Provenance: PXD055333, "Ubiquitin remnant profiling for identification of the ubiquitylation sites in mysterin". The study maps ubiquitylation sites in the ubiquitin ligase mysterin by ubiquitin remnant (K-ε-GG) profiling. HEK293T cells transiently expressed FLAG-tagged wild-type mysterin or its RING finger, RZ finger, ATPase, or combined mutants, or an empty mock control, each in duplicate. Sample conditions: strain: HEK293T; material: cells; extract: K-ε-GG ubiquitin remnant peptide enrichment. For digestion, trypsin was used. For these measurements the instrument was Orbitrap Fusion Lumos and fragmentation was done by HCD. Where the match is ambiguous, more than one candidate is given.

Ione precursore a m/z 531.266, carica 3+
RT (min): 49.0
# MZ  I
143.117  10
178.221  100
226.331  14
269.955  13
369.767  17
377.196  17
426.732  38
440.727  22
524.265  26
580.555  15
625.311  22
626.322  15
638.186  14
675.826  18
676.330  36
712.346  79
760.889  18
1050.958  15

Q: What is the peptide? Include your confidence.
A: AGIC(+57.02)HK(+114.04)VSTFAMR - 99%

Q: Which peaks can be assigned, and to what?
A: 377.196 = y3; 440.727 = b7^2+; 524.265 = y4; 625.311 = y5; 675.826 = y10^2+; 712.346 = y6

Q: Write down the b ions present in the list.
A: b7.

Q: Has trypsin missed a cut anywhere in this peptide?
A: Zero missed sites.

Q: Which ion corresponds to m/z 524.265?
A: The ion y4 gives the peak at m/z 524.265; it corresponds to the last 4 residues (FAMR), charge 1+.